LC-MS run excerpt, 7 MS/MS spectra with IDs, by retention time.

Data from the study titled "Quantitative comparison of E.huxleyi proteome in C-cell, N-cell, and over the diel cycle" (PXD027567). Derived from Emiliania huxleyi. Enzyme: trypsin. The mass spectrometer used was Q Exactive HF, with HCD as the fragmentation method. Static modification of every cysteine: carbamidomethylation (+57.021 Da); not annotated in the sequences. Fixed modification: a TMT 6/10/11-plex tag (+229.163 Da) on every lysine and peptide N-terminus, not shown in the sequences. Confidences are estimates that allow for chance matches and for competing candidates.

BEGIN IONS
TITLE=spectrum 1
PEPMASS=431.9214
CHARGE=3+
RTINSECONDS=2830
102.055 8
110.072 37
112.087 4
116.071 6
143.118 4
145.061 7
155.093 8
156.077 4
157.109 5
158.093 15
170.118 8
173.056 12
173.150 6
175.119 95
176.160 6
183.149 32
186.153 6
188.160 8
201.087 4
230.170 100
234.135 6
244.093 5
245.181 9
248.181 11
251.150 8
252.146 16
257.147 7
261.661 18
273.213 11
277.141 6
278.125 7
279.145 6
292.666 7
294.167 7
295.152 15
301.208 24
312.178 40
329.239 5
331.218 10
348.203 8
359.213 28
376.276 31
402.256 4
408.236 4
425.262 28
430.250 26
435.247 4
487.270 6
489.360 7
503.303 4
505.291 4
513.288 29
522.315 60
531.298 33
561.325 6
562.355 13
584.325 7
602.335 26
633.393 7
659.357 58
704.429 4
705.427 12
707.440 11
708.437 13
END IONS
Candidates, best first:
1. EATAGLPIHR, very high
Calculated monoisotopic mass: 1292.7404 Da
Mass error: +1.5 ppm
Intensity explained: 66%
Cleavages seen: 9 of 9
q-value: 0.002
Source protein: ATP synthase subunit beta, chloroplastic (atpB, Q4G3C8)
Protein's organism: Emiliania huxleyi
Measured neutral mass: 1292.742 Da
Cleavage: one end was not made by the enzyme
Order taken from the database: none
Identified fragments:
- 102.055: Imm-E
- 110.072: Imm-H
- 112.087: Imm-R-NH3
- 157.109: y1-H2O
- 158.093: y1-NH3
- 175.119: y1
- 230.170: whole tag
- 251.150: int(IH)
- 261.661: y4 2+
- 294.167: y2-H2O
- 295.152: y2-NH3
- 312.178: y2
- 331.218: a1
- 348.203: int(PIH)
- 359.213: b1
- 402.256: a2
- 408.236: y3-NH3
- 425.262: y3
- 430.250: b2
- 503.303: a3
- 505.291: y4-NH3
- 513.288: b3-H2O
- 522.315: y4
- 531.298: b3
- 584.325: b4-H2O
- 602.335: b4
- 659.357: b5

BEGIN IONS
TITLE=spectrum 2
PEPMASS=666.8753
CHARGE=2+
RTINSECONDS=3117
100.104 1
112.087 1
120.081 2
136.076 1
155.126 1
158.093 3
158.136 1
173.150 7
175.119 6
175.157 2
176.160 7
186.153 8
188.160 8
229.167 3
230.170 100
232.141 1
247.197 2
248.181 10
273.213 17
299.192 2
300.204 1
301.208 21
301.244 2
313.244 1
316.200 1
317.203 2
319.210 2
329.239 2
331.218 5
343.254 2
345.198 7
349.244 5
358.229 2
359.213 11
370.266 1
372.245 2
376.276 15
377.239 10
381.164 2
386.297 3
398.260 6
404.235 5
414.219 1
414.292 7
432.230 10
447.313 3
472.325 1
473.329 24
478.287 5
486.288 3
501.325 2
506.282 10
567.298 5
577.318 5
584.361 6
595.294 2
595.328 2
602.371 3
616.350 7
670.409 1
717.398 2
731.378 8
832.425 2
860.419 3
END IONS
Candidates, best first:
1. ALSDDEPK, very high
Calculated monoisotopic mass: 1331.7338 Da
Mass error: +1.7 ppm
Intensity explained: 54%
Cleavages seen: 7 of 7
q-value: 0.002
Source protein: Uncharacterized protein (EMIHUDRAFT_240405, R1D8K9)
Protein's organism: Emiliania huxleyi
Measured neutral mass: 1331.736 Da
Cleavage: one end was not made by the enzyme
Order taken from the database: none
Identified fragments:
- 230.170: whole tag
- 273.213: a1
- 301.208: b1
- 376.276: y1
- 386.297: a2
- 414.292: b2
- 473.329: y2
- 501.325: b3
- 584.361: y3-H2O
- 602.371: y3
- 616.350: b4
- 717.398: y4
- 731.378: b5
- 832.425: y5
- 860.419: b6

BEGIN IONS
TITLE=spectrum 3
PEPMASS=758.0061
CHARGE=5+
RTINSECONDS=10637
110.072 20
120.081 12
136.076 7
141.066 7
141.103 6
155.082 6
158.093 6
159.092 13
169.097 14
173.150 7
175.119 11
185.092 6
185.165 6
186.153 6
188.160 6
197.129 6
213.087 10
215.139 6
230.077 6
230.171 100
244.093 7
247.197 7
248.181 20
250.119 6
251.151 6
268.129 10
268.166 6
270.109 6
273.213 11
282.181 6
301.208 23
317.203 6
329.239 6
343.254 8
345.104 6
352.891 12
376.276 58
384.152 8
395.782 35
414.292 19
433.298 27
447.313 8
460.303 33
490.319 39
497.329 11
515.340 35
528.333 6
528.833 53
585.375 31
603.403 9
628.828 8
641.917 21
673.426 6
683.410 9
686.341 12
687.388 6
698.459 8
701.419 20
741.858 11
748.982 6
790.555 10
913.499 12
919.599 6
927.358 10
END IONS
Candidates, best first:
1. ALTWPDGEGM(ox)DQIVDDGGDATLLLHEGKK selected as M+1, high
Calculated monoisotopic mass: 3783.9598 Da
Intensity explained: 66%
Cleavages seen: 13 of 28
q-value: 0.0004
Measured neutral mass: 3784.994 Da (M+1 peak)
Order taken from the database: P5-D6, G7-A20, G27-K28
Identified fragments:
- 110.072: Imm-H
- 159.092: Imm-W
- 185.092: int(PD-CO)
- 197.129: int(LT-H2O)
- 213.087: int(PD)
- 215.139: int(LT)
- 230.077: int(DGG)
- 230.171: whole tag
- 244.093: int(DQ)
- 251.151: int(LH)
- 270.109: int(PDG)
- 273.213: a1
- 301.208: b1
- 345.104: int(DDGG)
- 352.891: y5 3+
- 376.276: y1
- 395.782: y3 2+
- 414.292: b2
- 460.303: y4 2+
- 497.329: b3-H2O
- 515.340: b3
- 528.833: y5 2+
- 585.375: y6 2+
- 641.917: y7 2+
- 673.426: a4
- 683.410: b4-H2O
- 698.459: y8 2+
- 701.419: b4
- 748.982: y9 2+
- 790.555: y3
- 913.499: b6
- 919.599: y4

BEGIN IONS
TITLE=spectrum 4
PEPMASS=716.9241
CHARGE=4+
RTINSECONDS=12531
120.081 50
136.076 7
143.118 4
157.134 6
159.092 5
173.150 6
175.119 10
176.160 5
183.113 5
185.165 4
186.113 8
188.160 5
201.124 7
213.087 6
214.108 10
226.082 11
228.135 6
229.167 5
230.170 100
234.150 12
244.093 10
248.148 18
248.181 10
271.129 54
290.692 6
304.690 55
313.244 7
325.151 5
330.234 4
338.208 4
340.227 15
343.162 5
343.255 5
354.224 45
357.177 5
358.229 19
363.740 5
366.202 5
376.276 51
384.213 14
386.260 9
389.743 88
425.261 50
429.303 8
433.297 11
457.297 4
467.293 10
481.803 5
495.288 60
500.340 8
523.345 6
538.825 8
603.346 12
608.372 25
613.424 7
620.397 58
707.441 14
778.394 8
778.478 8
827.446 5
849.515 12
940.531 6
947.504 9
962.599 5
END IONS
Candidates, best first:
1. QHLVAALNEVLAAKPDDPFK selected as M+1, very high
Calculated monoisotopic mass: 2862.6576 Da
Intensity explained: 75%
Cleavages seen: 13 of 19
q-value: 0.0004
Measured neutral mass: 2863.667 Da (M+1 peak)
Order taken from the database: V10-K14, P15-D17
Identified fragments:
- 120.081: Imm-F
- 213.087: int(PD)
- 226.082: int(NE-H2O)
- 228.135: int(LN)
- 230.170: whole tag
- 244.093: int(NE)
- 248.148: b2 2+
- 304.690: b3 2+
- 325.151: int(NEV-H2O)
- 330.234: a1
- 343.162: int(NEV)
- 354.224: b4 2+
- 357.177: int(LNE)
- 358.229: b1
- 376.276: y1
- 389.743: b5 2+
- 425.261: b6 2+
- 429.303: int(AK)
- 467.293: a2
- 481.803: b7 2+
- 495.288: b2
- 500.340: int(AAK)
- 523.345: y2
- 538.825: b8 2+
- 603.346: b9 2+
- 608.372: b3
- 613.424: int(LAAK)
- 620.397: y3
- 707.441: b4
- 778.478: b5
- 849.515: b6
- 947.504: y6
- 962.599: b7

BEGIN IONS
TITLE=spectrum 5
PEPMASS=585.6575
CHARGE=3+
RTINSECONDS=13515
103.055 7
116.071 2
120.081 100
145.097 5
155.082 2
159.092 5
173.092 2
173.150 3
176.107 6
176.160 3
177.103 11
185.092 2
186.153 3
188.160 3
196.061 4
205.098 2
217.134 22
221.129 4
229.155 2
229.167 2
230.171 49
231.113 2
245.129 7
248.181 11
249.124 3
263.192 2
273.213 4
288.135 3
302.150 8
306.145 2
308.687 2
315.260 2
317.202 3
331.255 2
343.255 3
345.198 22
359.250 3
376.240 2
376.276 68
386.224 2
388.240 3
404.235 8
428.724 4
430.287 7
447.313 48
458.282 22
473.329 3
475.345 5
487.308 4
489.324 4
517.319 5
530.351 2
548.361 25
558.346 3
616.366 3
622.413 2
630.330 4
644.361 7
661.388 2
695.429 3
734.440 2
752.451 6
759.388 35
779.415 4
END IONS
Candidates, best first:
1. DLWDPFGFTAK, very high
Calculated monoisotopic mass: 1753.9445 Da
Mass error: +3.5 ppm
Intensity explained: 80%
Cleavages seen: 9 of 10
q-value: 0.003
Source protein: Light harvesting protein (Lhcf23, R1EY91)
Protein's organism: Emiliania huxleyi
Measured neutral mass: 1753.951 Da
Cleavage: one end was not made by the enzyme
Order taken from the database: P5-F6
Identified fragments:
- 120.081: Imm-F
- 145.097: int(TA-CO)
- 155.082: int(TA-H2O)
- 159.092: Imm-W
- 173.092: int(TA)
- 177.103: int(FG-CO)
- 205.098: int(FG)
- 217.134: int(PF-CO)
- 221.129: int(FT-CO)
- 230.171: whole tag
- 231.113: int(FT-H2O)
- 245.129: int(PF)
- 249.124: int(FT)
- 288.135: int(GFT-H2O)
- 302.150: int(PFG)
- 306.145: int(GFT)
- 317.202: a1
- 345.198: b1
- 359.250: y1-NH3
- 376.276: y1
- 430.287: a2
- 447.313: y2
- 458.282: b2
- 530.351: y3-H2O
- 548.361: y3
- 616.366: a3
- 644.361: b3
- 695.429: y4
- 734.440: y5-H2O
- 752.451: y5
- 759.388: b4

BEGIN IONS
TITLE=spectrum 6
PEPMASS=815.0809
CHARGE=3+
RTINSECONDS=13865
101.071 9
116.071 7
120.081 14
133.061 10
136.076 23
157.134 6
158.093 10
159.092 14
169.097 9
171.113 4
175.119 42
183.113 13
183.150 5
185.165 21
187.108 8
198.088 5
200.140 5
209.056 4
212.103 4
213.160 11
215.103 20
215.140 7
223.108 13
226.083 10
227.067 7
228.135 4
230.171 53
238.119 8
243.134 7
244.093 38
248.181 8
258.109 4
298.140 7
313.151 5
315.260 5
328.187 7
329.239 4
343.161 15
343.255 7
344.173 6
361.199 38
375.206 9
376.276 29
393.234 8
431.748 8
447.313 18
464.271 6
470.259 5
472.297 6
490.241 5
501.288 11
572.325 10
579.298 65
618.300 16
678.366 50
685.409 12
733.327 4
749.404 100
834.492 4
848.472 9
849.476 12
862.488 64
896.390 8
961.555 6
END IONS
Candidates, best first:
1. YADVALVDQVIEYDQEWR selected as M+2, very high
Calculated monoisotopic mass: 2440.2113 Da
Intensity explained: 71%
Cleavages seen: 13 of 17
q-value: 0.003
Measured neutral mass: 2442.221 Da (M+2 peak)
Order taken from the database: D8-E12
Identified fragments:
- 101.071: Imm-Q
- 136.076: Imm-Y
- 158.093: y1-NH3
- 159.092: Imm-W
- 171.113: int(VA)
- 175.119: y1
- 185.165: int(LV-CO)
- 187.108: int(DV-CO)
- 200.140: int(QV-CO)
- 213.160: int(LV)
- 215.103: int(DV)
- 215.140: int(IE-CO)
- 228.135: int(QV)
- 230.171: whole tag
- 243.134: int(IE)
- 244.093: int(DQ)
- 258.109: int(QE)
- 328.187: int(LVD)
- 343.161: int(VDQ)
- 344.173: y2-NH3
- 361.199: y2
- 393.234: b1
- 464.271: b2
- 470.259: int(QVIE)
- 490.241: y3
- 579.298: b3
- 618.300: y4
- 678.366: b4
- 733.327: y5
- 749.404: b5
- 834.492: a6
- 862.488: b6
- 896.390: y6
- 961.555: b7

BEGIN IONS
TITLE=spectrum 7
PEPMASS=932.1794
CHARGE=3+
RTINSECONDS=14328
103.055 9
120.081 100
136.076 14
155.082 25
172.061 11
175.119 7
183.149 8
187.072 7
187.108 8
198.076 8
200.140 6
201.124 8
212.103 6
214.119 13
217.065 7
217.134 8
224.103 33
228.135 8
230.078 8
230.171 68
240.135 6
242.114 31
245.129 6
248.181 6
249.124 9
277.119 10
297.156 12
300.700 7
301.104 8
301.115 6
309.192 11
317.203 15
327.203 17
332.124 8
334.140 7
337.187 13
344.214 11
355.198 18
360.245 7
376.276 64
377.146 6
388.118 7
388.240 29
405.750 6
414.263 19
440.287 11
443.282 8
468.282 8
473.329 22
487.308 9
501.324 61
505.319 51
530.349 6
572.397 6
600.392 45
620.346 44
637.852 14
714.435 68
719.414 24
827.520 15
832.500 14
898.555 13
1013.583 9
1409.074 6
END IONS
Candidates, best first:
1. SALVNLADNFEGFPGSLLVDEK selected as M+1, very high
Calculated monoisotopic mass: 2792.5002 Da
Intensity explained: 80%
Cleavages seen: 13 of 21
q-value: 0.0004
Source protein: START domain-containing protein (EMIHUDRAFT_457256, R1CW90)
Protein's organism: Emiliania huxleyi
Measured neutral mass: 2793.516 Da (M+1 peak)
Order taken from the database: N9-L17
Identified fragments:
- 120.081: Imm-F
- 155.082: int(PG)
- 187.072: int(AD)
- 200.140: int(NL-CO)
- 201.124: int(SL)
- 214.119: int(VN)
- 217.134: int(FP-CO)
- 224.103: int(PGS-H2O)
- 228.135: int(NL)
- 230.078: int(DN)
- 230.171: whole tag
- 242.114: int(PGS)
- 245.129: int(FP)
- 249.124: int(FE-CO)
- 277.119: int(FE)
- 301.115: int(ADN)
- 317.203: b1
- 327.203: int(LVN)
- 334.140: int(FEG)
- 355.198: int(PGSL)
- 360.245: a2
- 376.276: y1
- 377.146: int(DNF)
- 388.240: b2
- 440.287: int(LVNL)
- 468.282: int(PGSLL)
- 473.329: a3
- 487.308: y2-H2O
- 501.324: b3
- 505.319: y2
- 572.397: a4
- 600.392: b4
- 620.346: y3
- 714.435: b5
- 719.414: y4
- 827.520: b6
- 832.500: y5
- 898.555: b7
- 1013.583: b8